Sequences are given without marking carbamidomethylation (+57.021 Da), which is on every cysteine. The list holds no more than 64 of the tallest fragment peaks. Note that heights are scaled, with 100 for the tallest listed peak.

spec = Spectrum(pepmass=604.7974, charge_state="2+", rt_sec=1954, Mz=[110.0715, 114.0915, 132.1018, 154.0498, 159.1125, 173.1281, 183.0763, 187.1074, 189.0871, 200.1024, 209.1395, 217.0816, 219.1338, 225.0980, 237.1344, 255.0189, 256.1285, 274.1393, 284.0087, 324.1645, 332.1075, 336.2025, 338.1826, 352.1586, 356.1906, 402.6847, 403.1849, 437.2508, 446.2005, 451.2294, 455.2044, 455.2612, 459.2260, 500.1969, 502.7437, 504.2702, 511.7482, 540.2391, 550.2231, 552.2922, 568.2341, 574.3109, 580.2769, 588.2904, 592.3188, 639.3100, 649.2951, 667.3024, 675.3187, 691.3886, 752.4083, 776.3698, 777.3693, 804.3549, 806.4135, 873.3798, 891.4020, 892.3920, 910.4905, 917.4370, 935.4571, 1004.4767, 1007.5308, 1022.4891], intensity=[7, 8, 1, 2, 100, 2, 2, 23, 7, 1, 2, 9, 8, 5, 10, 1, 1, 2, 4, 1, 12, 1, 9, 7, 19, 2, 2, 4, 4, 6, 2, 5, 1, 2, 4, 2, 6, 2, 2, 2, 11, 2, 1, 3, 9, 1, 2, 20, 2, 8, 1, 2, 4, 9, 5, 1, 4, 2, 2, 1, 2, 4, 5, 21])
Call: SVSEDVHVHSL
How sure: 0.99
Monoisotopic mass: 1207.5833 Da
Precursor mass error: -2.5 ppm
Explained intensity: 76%
From protein: Acyl-coenzyme A thioesterase 8 (ACOT8, O14734)
Species: Homo sapiens
Order not shown by the fragments: S1-V2
Fragment ions:
- Imm-H, 110.0715
- y(1)-H2O, 114.0915
- y(1), 132.1018
- a(2), 159.1125
- b(2), 187.1074
- int(SE-CO), 189.0871
- int(VH-CO), 209.1395
- int(SE), 217.0816
- y(2), 219.1338
- int(HS), 225.0980
- int(VH), 237.1344
- b(3)-H2O, 256.1285
- b(3), 274.1393
- int(VHS), 324.1645
- int(SED), 332.1075
- int(VHV), 336.2025
- y(3)-H2O, 338.1826
- int(DVH), 352.1586
- y(3), 356.1906
- b(4), 403.1849
- y(4)-H2O, 437.2508
- int(DVHV), 451.2294
- y(4), 455.2612
- y(8)-H2O++, 459.2260
- b(5)-H2O, 500.1969
- y(9)-H2O++, 502.7437
- y(9)++, 511.7482
- y(5)-H2O, 574.3109
- y(5), 592.3188
- y(6), 691.3886
- y(7), 806.4135
- y(8), 935.4571
- y(9)-H2O, 1004.4767
- y(9), 1022.4891

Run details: The sample was obtained from Homo sapiens. Fragmentation type: HCD.